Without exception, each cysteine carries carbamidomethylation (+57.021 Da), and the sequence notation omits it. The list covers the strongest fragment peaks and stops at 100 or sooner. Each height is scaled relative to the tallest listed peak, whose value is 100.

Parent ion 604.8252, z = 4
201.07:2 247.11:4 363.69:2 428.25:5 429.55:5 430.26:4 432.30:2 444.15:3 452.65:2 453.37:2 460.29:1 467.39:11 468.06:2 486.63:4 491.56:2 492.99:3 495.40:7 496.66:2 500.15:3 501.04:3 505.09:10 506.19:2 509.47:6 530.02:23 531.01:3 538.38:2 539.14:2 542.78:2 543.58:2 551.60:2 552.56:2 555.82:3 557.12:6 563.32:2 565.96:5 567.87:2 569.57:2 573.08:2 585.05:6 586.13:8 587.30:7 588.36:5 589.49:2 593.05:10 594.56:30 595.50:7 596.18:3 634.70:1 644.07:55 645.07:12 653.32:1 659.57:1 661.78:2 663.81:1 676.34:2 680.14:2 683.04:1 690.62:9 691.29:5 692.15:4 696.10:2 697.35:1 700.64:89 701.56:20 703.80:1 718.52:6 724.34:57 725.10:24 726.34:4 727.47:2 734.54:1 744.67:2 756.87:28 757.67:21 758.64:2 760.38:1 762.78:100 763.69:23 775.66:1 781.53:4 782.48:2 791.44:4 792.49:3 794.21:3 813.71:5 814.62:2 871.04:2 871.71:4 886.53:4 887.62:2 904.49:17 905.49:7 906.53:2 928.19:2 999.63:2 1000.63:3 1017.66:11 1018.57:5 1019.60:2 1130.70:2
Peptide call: MDTSKLDLILVEGFKHEEIAK (0.99)
PTMs: none; Molecular formula: C108H178N26O34S; Matched intensity: 59%; Bonds covered: 8 of 20; Stretches of unproven order: T3-D7, G13-K21
Explained peaks: 762.78 -> y20³⁺; 700.64 -> y12²⁺; 724.34 -> y19³⁺; 644.07 -> y11²⁺; 594.56 -> y10²⁺; 756.87 -> y13²⁺; 530.02 -> y9²⁺; 904.49 -> b8; 467.39 -> y12³⁺; 1017.66 -> b9; 505.09 -> y13³⁺; 905.49 -> b8 isotope; 813.71 -> y14²⁺; 1018.57 -> b9 isotope; 565.96 -> b10²⁺; 247.11 -> b2; 791.44 -> b7; 886.53 -> b8-H2O; 792.49 -> b7 isotope; 887.62 -> b8-H2O isotope

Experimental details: The proteins had been digested by trypsin. Instrument used: LTQ Orbitrap Elite. Fragmentation used: CID. Fragment masses are of low resolution, good to about 0.5 m/z.